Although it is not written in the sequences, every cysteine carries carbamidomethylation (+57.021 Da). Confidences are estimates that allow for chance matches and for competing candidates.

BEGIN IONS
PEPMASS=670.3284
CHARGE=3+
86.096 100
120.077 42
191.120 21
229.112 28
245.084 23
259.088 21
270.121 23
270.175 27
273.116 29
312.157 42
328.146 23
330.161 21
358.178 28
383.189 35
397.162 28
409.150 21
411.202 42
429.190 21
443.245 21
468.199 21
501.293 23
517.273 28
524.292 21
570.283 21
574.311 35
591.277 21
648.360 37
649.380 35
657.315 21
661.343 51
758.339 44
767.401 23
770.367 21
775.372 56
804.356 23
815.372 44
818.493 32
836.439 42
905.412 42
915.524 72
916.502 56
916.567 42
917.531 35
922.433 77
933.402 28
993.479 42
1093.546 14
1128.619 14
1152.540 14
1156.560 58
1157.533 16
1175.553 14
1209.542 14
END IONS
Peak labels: 517.273 = y4; 775.372 = y7 +NSG; 922.433 = y8 +F; 993.479 = y9 +A; 1156.560 = y10 +Y; 411.202 = b3 +[Gln->pyro-Glu]-QWL; 524.292 = b4 +I; 758.339 = y7-NH3; 905.412 = y8-NH3; 270.121 = a2; 86.096 = immonium L/I
Sequences that fit:
- [Gln->pyro-Glu]-QWLIDTLYAFNSGNVER (90%)
Monoisotopic mass: 2007.9690 Da; Backbone bonds with an ion: 7 of 16; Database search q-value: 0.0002; Protein: 26S proteasome non-ATPase regulatory subunit 13 (PSMD13, Q9UNM6); Position in protein: 231-247; Species: Homo sapiens; Order taken from the database: Q1-L3, D5-L7, N11-G13, N14-R17

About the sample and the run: Origin (species): Homo sapiens. The sample: material: induced pluripotent stem cells; strain: 32R1-P32. Enzyme used for proteolysis: trypsin. The instrument was TripleTOF 5600.